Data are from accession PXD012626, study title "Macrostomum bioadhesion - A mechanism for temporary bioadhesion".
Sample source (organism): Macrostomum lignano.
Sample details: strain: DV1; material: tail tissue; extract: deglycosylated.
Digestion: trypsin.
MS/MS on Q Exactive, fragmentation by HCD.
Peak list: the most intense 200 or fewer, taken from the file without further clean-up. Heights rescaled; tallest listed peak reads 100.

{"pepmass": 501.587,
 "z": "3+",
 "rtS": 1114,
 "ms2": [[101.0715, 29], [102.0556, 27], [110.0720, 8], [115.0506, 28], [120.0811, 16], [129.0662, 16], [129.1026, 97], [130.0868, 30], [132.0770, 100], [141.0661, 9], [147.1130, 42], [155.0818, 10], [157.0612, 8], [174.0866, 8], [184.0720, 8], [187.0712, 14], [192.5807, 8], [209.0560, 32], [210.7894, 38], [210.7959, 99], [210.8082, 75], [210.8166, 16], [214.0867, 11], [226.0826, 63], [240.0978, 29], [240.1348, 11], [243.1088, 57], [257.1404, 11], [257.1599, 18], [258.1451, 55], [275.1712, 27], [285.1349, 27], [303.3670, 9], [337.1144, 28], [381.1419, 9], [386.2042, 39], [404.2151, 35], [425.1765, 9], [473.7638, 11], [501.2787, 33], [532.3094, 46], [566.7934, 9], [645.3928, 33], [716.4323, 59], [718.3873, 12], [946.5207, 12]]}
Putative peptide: NQQADTEALKEQK
Reliability: very strong, 99%
Formula: C61H103N19O25; Backbone bonds with an ion: 9 of 12; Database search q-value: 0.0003; Precursor neutral mass: 1501.739 Da
Fragment matches:
mz,ion
101.0715,imm. Q
102.0556,imm. E
129.1026,y1-H2O
130.0868,y1-NH3
147.1130,y1
226.0826,b2-NH3
243.1088,b2
257.1599,y2-H2O
258.1451,y2-NH3
275.1712,y2
386.2042,y3-H2O
404.2151,y3
425.1765,b4-NH3
473.7638,y8^2+
532.3094,y4
566.7934,y10^2+
645.3928,y5
716.4323,y6
946.5207,y8